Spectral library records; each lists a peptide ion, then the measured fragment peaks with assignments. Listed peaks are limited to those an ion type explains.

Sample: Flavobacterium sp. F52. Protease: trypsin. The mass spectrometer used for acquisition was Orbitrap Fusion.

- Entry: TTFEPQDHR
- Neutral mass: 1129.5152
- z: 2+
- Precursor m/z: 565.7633
                  mz    RelativeIntensity           annotation
             249.125                0.065               int TF
             312.177                0.156                   y2
             326.660                0.116                y5 2+
             332.160                0.115               b3-H2O
             341.144                0.024              int PQD
             350.172                0.042                   b3
             382.175                0.039            y6-H2O 2+
             391.183                0.030                y6 2+
             409.190                0.019               y3-H2O
             451.215                0.024                   a4
             461.201                0.021               b4-H2O
             464.713                0.090                y7 2+
             478.206                0.016             int PQDH
             479.211                0.037                   b4
             515.239                0.058                y8 2+
             515.743                0.068            y8 2+ M+1
             555.258                0.051                   y4
             556.759                0.085     precursor-H2O 2+
             558.251                0.025               b5-H2O
             635.292                0.060               y5-NH3
             652.312                1.000                   y5
             763.345                0.030               y6-H2O
             781.357                0.306                   y6
             910.416                0.019               y7-H2O
             928.424                0.317                   y7
P(correct): 99%